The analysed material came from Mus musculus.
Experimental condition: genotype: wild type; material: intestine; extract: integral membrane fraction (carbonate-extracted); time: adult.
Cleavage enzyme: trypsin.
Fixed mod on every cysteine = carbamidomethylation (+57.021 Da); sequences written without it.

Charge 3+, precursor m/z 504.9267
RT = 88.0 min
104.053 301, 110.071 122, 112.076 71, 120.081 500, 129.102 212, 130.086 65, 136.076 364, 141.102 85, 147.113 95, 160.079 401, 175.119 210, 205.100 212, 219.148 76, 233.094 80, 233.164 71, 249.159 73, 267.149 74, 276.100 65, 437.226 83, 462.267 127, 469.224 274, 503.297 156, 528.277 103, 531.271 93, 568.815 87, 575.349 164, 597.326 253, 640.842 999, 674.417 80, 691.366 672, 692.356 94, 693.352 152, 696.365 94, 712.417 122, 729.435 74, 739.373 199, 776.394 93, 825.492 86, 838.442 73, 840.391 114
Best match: MTSGMYLGEIVRR - near certain, 99%
Modified residues: none
Mass error: -0.4 ppm
Share of listed intensity explained: 49%
Cleavages seen: 7 of 12
Protein match: Hexokinase HKDC1 (Hkdc1, Q91W97)
Species: Mus musculus
Precursor neutral mass: 1511.758 Da
Order taken from the database: Y6-L7, G8-R12
What each peak is: [(175.119, "y1"), (729.435, "y6"), (503.297, "y8²⁺"), (568.815, "y9²⁺"), (597.326, "y10²⁺"), (640.842, "y11²⁺"), (691.366, "y12²⁺"), (233.094, "b2"), (825.492, "y7-NH3"), (205.100, "a2"), (276.100, "internal SGM"), (104.053, "imm(M)"), (136.076, "imm(Y)")]